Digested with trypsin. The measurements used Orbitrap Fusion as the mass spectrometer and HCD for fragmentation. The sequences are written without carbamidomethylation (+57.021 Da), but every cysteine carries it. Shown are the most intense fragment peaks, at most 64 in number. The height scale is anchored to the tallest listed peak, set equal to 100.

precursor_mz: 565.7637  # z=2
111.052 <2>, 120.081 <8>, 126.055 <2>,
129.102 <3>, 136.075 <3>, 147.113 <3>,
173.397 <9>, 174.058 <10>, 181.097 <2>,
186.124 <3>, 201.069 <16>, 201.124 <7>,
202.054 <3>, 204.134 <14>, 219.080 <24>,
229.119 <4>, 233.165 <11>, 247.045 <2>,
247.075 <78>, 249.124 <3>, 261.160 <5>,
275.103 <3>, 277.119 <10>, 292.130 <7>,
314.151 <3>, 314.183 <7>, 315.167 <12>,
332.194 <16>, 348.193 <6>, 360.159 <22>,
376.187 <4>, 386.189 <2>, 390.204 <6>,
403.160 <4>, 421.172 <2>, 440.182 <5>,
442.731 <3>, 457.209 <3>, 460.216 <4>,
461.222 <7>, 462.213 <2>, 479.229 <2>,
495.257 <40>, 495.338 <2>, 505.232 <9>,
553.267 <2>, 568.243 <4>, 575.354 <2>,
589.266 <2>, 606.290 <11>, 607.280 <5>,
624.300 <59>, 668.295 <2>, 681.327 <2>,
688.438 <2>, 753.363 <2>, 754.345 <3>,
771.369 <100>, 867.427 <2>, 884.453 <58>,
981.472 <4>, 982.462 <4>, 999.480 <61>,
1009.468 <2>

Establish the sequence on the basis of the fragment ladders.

Converting the precursor at m/z 565.7637 (2+) to neutral mass gives 1129.513 Da.

y ladder from the C-terminus, baseline water + proton = 19.018:
y1 147.113: +128.095 = K
y2 204.134: +57.021 = G
y3 332.194: +128.060 = Q
y4 495.257: +163.063 = Y
y5 624.300: +129.043 = E
y6 771.369: +147.069 = F
y7 884.453: +113.084 = L/I
y8 999.480: +115.027 = D
Final y -> MH+: 131.04 = M

Starting from a proton (1.007), the b series reads from the N-terminus:
b2 247.075: +246.068 = maybe D + M; order not shown
b3 360.159: +113.084 = L/I

The matched peptide reads MDLFEYQGK and has a calculated mass of 1129.511 Da. Telling L from I takes more than these masses.

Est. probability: 0.99
What each peak is: [(120.081, "Imm-F"), (129.102, "y1-H2O"), (136.075, "Imm-Y"), (147.113, "y1"), (186.124, "y2-H2O"), (201.124, "int(DL-CO)"), (204.134, "y2"), (219.080, "a2"), (229.119, "int(DL)"), (233.165, "int(LF-CO)"), (247.075, "b2"), (249.124, "int(FE-CO)"), (261.160, "int(LF)"), (277.119, "int(FE)"), (292.130, "int(YQ)"), (314.183, "y3-H2O"), (315.167, "y3-NH3"), (332.194, "y3"), (360.159, "b3"), (376.187, "int(DLF)"), (386.189, "y6++"), (390.204, "int(LFE)"), (403.160, "int(EYQ-H2O)"), (421.172, "int(EYQ)"), (440.182, "int(FEY)"), (442.731, "y7++"), (495.257, "y4"), (505.232, "int(DLFE)"), (553.267, "int(LFEY)"), (568.243, "int(FEYQ)"), (606.290, "y5-H2O"), (607.280, "y5-NH3"), (624.300, "y5"), (753.363, "y6-H2O"), (754.345, "y6-NH3"), (771.369, "y6"), (867.427, "y7-NH3"), (884.453, "y7"), (981.472, "y8-H2O"), (982.462, "y8-NH3"), (999.480, "y8")]